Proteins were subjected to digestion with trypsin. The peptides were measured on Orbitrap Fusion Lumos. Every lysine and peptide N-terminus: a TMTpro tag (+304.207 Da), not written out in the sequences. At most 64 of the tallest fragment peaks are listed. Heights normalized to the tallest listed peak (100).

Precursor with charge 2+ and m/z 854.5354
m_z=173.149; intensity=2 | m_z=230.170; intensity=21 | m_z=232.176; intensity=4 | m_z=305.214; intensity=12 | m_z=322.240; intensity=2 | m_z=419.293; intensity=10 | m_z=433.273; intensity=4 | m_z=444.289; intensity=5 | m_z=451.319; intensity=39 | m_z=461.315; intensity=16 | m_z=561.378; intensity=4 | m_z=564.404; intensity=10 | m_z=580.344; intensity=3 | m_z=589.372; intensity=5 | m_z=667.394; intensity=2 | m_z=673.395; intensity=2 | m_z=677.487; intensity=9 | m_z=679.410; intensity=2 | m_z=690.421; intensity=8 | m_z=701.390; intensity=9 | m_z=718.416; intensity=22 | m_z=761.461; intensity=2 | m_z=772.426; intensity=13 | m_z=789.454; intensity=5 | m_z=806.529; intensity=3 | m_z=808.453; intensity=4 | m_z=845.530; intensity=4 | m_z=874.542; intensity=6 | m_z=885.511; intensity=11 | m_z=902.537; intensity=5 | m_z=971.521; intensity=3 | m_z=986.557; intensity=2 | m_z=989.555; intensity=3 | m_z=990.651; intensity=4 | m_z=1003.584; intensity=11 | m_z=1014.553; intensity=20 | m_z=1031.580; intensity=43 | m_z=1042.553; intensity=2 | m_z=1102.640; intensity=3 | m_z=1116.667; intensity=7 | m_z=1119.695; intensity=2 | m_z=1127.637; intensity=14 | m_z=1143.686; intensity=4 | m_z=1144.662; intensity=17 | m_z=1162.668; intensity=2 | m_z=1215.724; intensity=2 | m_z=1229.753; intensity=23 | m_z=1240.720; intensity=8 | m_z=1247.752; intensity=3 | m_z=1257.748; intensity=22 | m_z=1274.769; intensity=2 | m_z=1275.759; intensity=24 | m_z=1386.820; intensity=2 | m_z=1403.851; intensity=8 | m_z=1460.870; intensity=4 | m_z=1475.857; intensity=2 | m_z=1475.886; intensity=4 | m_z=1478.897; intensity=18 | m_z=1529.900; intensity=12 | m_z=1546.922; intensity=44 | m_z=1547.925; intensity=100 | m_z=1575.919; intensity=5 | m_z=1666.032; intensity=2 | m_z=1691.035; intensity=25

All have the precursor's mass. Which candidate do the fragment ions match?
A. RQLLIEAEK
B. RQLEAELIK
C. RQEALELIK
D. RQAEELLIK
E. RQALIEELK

C; RQEALELIK. The counts of b and y ions that match are 6 for A, 12 for B, 15 for C, 11 for D and 8 for E.

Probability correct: 99%
Fragment matches: {"451.319": "y1", "564.404": "y2", "677.487": "y3", "806.529": "y4", "990.651": "y6", "1119.695": "y7", "1247.752": "y8", "461.315": "b1", "589.372": "b2", "718.416": "b3", "789.454": "b4", "902.537": "b5", "1031.580": "b6", "1144.662": "b7", "1257.748": "b8", "701.390": "b3-NH3", "772.426": "b4-NH3", "885.511": "b5-NH3", "1014.553": "b6-NH3", "1127.637": "b7-NH3", "1240.720": "b8-NH3", "561.378": "a2", "690.421": "a3", "761.461": "a4", "874.542": "a5", "1003.584": "a6", "1116.667": "a7", "1229.753": "a8", "845.530": "precursor-H2O++", "305.214": "whole tag"}